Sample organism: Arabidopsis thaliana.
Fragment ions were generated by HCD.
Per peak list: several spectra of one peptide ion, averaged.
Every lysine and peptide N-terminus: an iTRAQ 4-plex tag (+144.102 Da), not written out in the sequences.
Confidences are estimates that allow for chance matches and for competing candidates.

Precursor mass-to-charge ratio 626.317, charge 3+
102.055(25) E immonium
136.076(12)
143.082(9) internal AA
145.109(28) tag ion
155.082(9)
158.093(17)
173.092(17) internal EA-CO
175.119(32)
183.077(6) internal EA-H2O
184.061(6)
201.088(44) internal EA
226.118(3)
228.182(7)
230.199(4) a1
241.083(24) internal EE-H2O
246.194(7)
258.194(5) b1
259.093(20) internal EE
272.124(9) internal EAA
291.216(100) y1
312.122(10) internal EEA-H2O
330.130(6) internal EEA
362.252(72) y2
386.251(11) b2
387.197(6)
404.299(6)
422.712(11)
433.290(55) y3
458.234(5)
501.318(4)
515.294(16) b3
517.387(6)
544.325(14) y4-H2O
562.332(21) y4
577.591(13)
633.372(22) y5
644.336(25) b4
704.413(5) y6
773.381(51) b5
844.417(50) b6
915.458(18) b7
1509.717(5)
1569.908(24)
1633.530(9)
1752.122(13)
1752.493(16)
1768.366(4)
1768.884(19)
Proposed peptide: LQEEEAAEEAAEAAK - secure
PTMs: only the fixed ones; Molecular formula: C73[13C]6H129N19[15N]2O31; Protein's organism: Arabidopsis thaliana